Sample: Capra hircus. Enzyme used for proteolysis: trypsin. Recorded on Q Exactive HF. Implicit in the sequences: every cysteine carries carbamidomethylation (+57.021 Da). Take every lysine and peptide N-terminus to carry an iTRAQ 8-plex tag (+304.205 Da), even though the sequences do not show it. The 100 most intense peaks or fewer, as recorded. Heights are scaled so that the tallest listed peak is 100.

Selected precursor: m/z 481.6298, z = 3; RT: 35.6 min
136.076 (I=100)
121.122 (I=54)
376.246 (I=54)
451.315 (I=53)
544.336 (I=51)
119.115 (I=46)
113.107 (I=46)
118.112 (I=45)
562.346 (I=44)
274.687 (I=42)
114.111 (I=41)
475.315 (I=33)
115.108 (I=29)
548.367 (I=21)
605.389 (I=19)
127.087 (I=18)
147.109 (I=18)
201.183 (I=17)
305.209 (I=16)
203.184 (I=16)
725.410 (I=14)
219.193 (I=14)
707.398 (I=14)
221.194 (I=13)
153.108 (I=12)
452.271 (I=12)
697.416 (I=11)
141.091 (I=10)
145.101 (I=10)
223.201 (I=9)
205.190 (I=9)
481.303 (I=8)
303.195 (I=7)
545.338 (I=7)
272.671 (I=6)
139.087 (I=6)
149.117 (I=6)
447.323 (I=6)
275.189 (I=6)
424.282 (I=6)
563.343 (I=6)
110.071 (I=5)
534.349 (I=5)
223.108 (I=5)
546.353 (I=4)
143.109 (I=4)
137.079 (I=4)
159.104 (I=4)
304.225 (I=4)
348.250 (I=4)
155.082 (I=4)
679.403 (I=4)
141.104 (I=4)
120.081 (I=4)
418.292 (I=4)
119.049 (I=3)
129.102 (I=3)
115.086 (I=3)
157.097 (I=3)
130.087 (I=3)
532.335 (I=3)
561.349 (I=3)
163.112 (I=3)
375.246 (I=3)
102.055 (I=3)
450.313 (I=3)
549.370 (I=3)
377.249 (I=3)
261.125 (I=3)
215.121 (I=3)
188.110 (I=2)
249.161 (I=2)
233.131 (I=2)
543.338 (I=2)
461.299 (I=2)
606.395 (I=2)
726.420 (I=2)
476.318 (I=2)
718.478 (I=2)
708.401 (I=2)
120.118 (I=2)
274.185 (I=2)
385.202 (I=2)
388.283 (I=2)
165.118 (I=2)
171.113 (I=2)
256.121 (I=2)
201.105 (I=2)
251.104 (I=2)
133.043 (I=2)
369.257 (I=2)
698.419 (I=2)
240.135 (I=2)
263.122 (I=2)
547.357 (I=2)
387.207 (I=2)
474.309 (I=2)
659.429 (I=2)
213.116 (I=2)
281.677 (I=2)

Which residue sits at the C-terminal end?
Lysine, K.

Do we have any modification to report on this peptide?
No reportable modification.

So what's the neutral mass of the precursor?
The expression (m/z − 1.00728) × 3 evaluates to 1441.868 Da.

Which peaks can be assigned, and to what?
[(113.107, "tag reporter"), (114.111, "tag reporter"), (115.108, "tag reporter"), (118.112, "tag reporter"), (119.115, "tag reporter"), (120.118, "tag reporter"), (121.122, "tag reporter"), (127.087, "internal-GP-CO"), (136.076, "immonium Y"), (137.079, "immonium Y M+1"), (155.082, "internal-GP"), (171.113, "internal-LG"), (274.687, "y2^2"), (275.189, "y2^2 M+1"), (303.195, "y3^2"), (305.209, "tag ion"), (348.250, "a1"), (376.246, "b1"), (377.249, "b1 M+1"), (447.323, "a2"), (451.315, "y1"), (475.315, "b2"), (476.318, "b2 M+1"), (534.349, "a3"), (544.336, "b3-H2O"), (545.338, "b3-H2O M+1"), (548.367, "y2"), (549.370, "y2 M+1"), (562.346, "b3"), (605.389, "y3"), (606.395, "y3 M+1"), (697.416, "a4"), (698.419, "a4 M+1"), (707.398, "b4-H2O"), (708.401, "b4-H2O M+1"), (718.478, "y4"), (725.410, "b4"), (726.420, "b4 M+1")]

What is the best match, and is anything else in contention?
AVSYLGPK
Estimated confidence: high, 99%

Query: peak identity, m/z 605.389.
At m/z 605.389: y3, corresponding to the last 3 residues (GPK), charge 1+.

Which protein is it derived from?
Copper transport protein ATOX1 (A0A8C2QTV4), residues 198 to 205; the same sequence is also encoded elsewhere (other genes: 3).

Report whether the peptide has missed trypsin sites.
Missed sites: 0.

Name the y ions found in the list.
y1, y2, y3 and y4.